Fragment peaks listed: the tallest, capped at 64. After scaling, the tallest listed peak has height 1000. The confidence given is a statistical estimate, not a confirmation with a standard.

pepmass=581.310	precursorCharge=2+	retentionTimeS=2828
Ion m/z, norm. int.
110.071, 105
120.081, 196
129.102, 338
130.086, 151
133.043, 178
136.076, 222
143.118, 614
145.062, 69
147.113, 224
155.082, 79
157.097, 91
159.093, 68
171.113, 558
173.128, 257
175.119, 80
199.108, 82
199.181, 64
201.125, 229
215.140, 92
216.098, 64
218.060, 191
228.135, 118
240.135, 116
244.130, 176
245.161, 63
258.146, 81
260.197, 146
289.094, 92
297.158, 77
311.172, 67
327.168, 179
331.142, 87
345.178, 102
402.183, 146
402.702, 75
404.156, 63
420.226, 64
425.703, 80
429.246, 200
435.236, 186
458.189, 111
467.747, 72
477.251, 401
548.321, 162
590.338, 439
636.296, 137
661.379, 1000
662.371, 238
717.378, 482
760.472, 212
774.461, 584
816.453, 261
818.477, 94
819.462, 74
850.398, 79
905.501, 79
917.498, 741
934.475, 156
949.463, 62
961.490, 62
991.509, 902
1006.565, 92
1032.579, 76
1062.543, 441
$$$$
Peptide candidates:
- VAGC[+57.0215]LALGC[+57.0215]IK | near certain, 99%
PTMs: carbamidomethylation on C4 and carbamidomethylation on C9 | Chemical formula: C49H88N14O14S2 | Calculated mass: 1160.6046 Da | Matched intensity: 52% | Backbone bonds with an ion: 10 of 10 | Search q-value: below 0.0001 | Protein: Rho family-interacting cell polarization regulator 1 (Ripor1, Q68FE6) | Neutral mass: 1160.605 Da | Residues whose order the peaks leave open: none
Peaks accounted for:
y6	661.379
y9	991.509
a2	143.118
y7	774.461
b2	171.113
y10	1062.543
y5	590.338
y4	477.251
y1-H2O	129.102
y1	147.113
internal GC[+57.0215]	218.060
C(cam) immonium	133.043
y8	934.475
y1-NH3	130.086
internal AGC[+57.0215]L	402.183
y2	260.197
b3	228.135
internal GC[+57.0215]L	331.142
y8^2	467.747
y3	420.226

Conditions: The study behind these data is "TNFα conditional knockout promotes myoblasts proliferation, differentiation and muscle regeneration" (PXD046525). The sample comes from Mus musculus. Sample conditions: material: primary myoblasts; genotype: floxed control (Tnf flox); time: 2 days differentiation; extract: cytoplasmic protein fraction. Protein cleavage by trypsin. MS instrument: Orbitrap Exploris 480 | fragmentation: HCD.